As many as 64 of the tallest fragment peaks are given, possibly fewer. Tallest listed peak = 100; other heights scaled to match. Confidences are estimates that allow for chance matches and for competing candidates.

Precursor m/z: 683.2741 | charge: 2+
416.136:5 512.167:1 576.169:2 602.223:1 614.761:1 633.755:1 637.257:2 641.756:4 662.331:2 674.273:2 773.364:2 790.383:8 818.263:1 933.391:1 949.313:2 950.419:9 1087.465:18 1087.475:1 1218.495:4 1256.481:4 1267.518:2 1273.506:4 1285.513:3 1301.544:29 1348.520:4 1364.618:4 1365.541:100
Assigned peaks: 662.331: y5; 790.383: y6; 950.419: y7; 1087.475: y8; 1218.495: y9; 416.136: b3; 576.169: b4; 818.263: b6; 949.313: b7; 773.364: y6-NH3; 933.391: y7-NH3; 674.273: parent-H2O++; 1365.541: parent
Peptide candidates:
1) M[Oxidation]MHC[Carbamidomethyl]QNMLER | 0.80
2) MM[Oxidation]HC[Carbamidomethyl]QNMLER | 0.20
Same sequence; the site is what is uncertain.

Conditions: Peptides were produced with trypsin as the protease.